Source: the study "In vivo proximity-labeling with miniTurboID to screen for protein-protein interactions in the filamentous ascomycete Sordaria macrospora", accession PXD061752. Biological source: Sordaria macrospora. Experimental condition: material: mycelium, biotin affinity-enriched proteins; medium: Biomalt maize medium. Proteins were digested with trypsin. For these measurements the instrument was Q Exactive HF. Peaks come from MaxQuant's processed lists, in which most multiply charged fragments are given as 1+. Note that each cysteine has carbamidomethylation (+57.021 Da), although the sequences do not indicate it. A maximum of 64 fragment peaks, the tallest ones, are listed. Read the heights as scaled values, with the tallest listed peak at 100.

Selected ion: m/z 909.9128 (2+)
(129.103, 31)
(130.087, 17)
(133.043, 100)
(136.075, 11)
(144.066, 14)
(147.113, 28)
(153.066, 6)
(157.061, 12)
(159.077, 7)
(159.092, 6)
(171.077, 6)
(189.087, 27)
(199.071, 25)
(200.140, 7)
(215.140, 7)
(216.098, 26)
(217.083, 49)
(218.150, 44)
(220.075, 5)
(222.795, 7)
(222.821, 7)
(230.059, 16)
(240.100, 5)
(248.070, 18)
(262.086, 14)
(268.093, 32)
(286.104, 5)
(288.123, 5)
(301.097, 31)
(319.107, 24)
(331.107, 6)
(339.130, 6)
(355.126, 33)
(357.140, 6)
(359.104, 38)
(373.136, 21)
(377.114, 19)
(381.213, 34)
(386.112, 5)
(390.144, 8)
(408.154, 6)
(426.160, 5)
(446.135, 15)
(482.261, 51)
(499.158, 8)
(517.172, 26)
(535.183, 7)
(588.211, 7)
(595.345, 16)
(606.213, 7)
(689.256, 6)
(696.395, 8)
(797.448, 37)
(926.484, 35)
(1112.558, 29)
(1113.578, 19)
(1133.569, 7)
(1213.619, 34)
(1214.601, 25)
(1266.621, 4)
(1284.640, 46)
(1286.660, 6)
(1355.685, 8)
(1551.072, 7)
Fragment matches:
* 147.113 = y(1)
* 218.150 = y(2)
* 381.213 = y(3)
* 482.261 = y(4)
* 595.345 = y(5)
* 696.395 = y(6)
* 797.448 = y(7)
* 926.484 = y(8)
* 1112.558 = y(9)
* 1213.619 = y(10)
* 1284.640 = y(11)
* 1355.685 = y(12)
* 217.083 = b(2)
* 377.114 = b(3)
* 535.183 = b(5)
* 606.213 = b(6)
* 129.103 = y(1)-H2O
* 130.087 = y(1)-NH3
* 200.140 = y(2)-H2O
* 199.071 = b(2)-H2O
* 359.104 = b(3)-H2O
* 446.135 = b(4)-H2O
* 517.172 = b(5)-H2O
* 588.211 = b(6)-H2O
* 689.256 = b(7)-H2O
* 189.087 = a(2)
* 159.077 = internal SA
* 215.140 = internal TL
* 220.075 = internal CS-CO
* 230.059 = internal CS-H2O
* 248.070 = internal CS
* 262.086 = internal TC
* 301.097 = internal CSA-H2O
* 319.107 = internal CSA
* 390.144 = internal CSAA
* 133.043 = Imm-C(cam)
* 136.075 = Imm-Y
* 159.092 = Imm-W
Best hit: DTCSAATWETTLTYAK
Probability: 99%
PTMs: only the fixed ones | Molecular formula: C78H119N19O29S | Precursor error: -1.7 ppm | Matched intensity: 76% | Bond coverage: 14 of 15 | Observed mass: 1817.811 Da